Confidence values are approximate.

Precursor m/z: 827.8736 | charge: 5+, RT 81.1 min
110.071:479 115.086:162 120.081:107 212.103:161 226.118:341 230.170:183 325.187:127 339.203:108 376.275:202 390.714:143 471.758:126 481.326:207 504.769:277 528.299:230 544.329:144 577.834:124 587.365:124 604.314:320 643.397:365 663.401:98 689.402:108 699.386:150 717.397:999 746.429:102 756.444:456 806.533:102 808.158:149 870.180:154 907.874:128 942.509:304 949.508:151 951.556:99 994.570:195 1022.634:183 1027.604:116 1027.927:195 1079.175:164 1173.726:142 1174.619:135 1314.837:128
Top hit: [TMT6plex]-EASSLPQLVEMIADHQIETGLLK[TMT6plex]PDLK[TMT6plex]DK[TMT6plex] - 99%
Mods: a TMT 6/10/11-plex tag on the N-terminus, a TMT 6/10/11-plex tag on K23, a TMT 6/10/11-plex tag on K27 and a TMT 6/10/11-plex tag on K29
Theoretical neutral mass: 4134.3422 Da
Precursor error: -2.5 ppm
Cleavages seen: 13 of 28
Fragment annotation:
110.071 479 imm H
115.086 162 ?
120.081 107 ?
212.103 161 ?
226.118 341 int. PQ
230.170 183 intact tag
325.187 127 ?
339.203 108 int. LPQ
376.275 202 y1
390.714 143 ?
471.758 126 ?
481.326 207 y4^2
504.769 277 ?
528.299 230 ?
544.329 144 ?
577.834 124 ?
587.365 124 y6^2
604.314 320 b4
643.397 365 ?
663.401 98 ?
689.402 108 a5
699.386 150 b5-18
717.397 999 b5
746.429 102 ?
756.444 456 ?
806.533 102 ?
808.158 149 y15^3
870.180 154 y17^3
907.874 128 y18^3
942.509 304 b7
949.508 151 ?
951.556 99 y19^3
994.570 195 y20^3
1022.634 183 y12^2
1027.604 116 ?
1027.927 195 ?
1079.175 164 y13^2
1173.726 142 y6
1174.619 135 ?
1314.837 128 ?

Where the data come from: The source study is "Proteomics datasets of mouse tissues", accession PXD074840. The material is from Mus musculus. Digestion: trypsin. Fragmentation by HCD; spectra measured on Orbitrap Exploris 240.